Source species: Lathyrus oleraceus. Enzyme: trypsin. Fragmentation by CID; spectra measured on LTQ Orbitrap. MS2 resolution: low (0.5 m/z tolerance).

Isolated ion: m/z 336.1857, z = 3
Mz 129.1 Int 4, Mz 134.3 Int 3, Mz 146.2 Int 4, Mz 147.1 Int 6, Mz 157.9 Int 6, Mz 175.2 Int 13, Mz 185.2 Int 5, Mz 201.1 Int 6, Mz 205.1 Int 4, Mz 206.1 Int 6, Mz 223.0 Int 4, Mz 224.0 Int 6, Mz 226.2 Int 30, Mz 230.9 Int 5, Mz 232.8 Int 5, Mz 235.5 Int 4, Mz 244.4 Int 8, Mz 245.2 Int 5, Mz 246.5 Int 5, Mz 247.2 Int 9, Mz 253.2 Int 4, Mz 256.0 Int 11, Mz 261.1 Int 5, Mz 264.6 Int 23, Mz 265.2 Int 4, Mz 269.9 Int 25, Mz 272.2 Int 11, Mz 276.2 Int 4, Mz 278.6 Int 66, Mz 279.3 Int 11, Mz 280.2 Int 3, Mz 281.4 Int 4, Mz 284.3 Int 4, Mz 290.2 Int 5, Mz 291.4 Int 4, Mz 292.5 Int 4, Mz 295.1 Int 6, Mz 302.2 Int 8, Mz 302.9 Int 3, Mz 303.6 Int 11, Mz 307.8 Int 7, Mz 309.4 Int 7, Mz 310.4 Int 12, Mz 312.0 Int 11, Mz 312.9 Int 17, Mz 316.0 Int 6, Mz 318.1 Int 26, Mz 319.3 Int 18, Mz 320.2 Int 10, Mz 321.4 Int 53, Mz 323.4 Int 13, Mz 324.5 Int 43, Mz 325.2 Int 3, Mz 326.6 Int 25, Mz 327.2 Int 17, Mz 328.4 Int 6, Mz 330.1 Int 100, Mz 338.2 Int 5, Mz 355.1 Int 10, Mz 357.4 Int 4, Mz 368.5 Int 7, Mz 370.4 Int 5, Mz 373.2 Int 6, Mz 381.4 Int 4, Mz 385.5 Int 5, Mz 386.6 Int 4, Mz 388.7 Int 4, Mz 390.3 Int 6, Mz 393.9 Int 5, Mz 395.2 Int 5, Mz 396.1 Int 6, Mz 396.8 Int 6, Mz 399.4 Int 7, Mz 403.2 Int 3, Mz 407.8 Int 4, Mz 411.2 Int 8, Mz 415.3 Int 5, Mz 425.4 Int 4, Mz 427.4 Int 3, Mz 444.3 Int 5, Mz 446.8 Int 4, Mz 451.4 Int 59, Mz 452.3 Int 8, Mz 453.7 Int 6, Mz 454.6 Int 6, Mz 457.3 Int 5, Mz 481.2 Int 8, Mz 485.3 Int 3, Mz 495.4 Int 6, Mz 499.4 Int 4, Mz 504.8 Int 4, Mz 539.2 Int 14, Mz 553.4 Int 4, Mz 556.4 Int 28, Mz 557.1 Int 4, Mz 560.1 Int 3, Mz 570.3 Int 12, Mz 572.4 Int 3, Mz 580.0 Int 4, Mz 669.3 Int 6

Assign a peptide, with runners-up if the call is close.
VRNGELYR (prob. 0.99)

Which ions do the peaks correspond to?
mz,ion
175.2,y1
338.2,y2
451.4,y3
226.2,y3++
370.4,b3
427.4,b4
556.4,b5
278.6,b5++
310.4,y5-H2O++
269.9,b5-H2O++
452.3,y3 M+1

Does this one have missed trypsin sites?
After R2; 1 in total.